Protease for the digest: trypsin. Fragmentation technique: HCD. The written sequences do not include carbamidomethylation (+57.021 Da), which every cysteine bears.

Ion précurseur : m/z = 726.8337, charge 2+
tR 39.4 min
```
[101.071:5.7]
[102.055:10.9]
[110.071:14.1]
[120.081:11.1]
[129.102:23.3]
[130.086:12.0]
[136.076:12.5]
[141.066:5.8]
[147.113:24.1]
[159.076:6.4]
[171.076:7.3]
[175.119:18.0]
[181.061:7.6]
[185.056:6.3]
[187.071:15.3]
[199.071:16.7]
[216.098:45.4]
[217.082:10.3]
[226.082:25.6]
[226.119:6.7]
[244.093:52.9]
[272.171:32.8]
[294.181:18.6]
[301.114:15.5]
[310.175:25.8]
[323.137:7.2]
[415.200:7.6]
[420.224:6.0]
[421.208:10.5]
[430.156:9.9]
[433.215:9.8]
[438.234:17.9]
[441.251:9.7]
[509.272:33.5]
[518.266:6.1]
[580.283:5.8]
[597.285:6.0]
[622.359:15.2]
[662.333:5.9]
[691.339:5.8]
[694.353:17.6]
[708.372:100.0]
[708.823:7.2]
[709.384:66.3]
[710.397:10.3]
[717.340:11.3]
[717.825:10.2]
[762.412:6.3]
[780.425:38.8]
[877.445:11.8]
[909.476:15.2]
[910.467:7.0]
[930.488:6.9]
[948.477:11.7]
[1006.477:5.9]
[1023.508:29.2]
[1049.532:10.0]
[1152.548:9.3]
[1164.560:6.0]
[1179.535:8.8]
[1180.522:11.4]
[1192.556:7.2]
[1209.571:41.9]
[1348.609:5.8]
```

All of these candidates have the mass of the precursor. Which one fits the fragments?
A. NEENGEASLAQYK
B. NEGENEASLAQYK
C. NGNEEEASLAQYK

The answer is NEGENEASLAQYK, option B. The counts of b and y ions that match are 10 for A, 14 for B and 8 for C.

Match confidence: 0.99
Labelled peaks: y6 = 709.38, b2 = 244.09, a2 = 216.10, y11 = 1209.57, y7 = 780.43, y4 = 509.27, y9 = 1023.51, y2 = 310.18, b2-H2O = 226.08, y1 = 147.11, y1-H2O = 129.10, y3 = 438.23, b3 = 301.11, internal EG = 187.07, y5 = 622.36, y8 = 909.48, immonium Y = 136.08, y1-NH3 = 130.09, immonium E = 102.06, y3-NH3 = 421.21, p-H2O++ = 717.83, b4 = 430.16, y10 = 1152.55, y11-NH3 = 1192.56, internal AS = 159.08, y7-H2O = 762.41, y3-H2O = 420.22, y9-NH3 = 1006.48, internal AS-H2O = 141.07, immonium Q = 101.07